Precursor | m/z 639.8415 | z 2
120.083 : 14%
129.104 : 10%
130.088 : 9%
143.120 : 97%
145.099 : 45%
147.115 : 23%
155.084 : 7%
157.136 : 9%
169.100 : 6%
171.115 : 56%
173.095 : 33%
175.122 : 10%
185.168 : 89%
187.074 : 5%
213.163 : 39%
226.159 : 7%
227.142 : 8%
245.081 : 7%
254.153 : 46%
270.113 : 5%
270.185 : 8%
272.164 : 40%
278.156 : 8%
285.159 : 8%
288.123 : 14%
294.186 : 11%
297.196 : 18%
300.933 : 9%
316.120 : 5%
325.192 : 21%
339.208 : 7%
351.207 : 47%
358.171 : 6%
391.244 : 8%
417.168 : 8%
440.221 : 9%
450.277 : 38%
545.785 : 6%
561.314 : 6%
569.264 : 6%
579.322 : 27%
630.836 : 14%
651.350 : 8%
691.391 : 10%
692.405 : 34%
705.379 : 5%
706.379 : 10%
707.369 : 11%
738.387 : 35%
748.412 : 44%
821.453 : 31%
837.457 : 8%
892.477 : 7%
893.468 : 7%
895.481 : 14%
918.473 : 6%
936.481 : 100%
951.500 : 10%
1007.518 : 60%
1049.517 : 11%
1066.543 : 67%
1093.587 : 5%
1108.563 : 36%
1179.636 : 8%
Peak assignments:
- y1, 147.115
- y2, 294.186
- y3, 351.207
- y4, 450.277
- y5, 579.322
- y6, 692.405
- y7, 821.453
- y8, 936.481
- y9, 1007.518
- y10, 1108.563
- b2, 171.115
- b3, 272.164
- y1-H2O, 129.104
- y1-NH3, 130.088
- y5-H2O, 561.314
- y8-H2O, 918.473
- y10-H2O 2+, 545.785
- b3-H2O, 254.153
- b4-H2O, 325.192
- b5-H2O, 440.221
- b6-H2O, 569.264
- a2, 143.120
- precursor-H2O 2+, 630.836
- internal TA-CO, 145.099
- internal TA-H2O, 155.084
- internal TA, 173.095
- internal AD, 187.074
- internal DE, 245.081
- internal TAD-H2O, 270.113
- internal TAD, 288.123
- internal ADE, 316.120
- internal TADE, 417.168
- F immonium, 120.083
Candidate: GLTADEIEVGFK (99%)
Calculated mass: 1277.6503 Da | Intensity explained: 64% | Bond coverage: 10 of 11 | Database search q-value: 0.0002 | Species: Brochothrix thermosphacta | Order not shown by the fragments: G1-L2

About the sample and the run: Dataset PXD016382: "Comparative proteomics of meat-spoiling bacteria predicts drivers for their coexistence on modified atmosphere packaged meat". Experimental condition: material: bacterial cells; medium: meat simulation medium; time: exponential growth phase. Digestion of the proteins employed trypsin. Acquired on Q Exactive HF-X with HCD.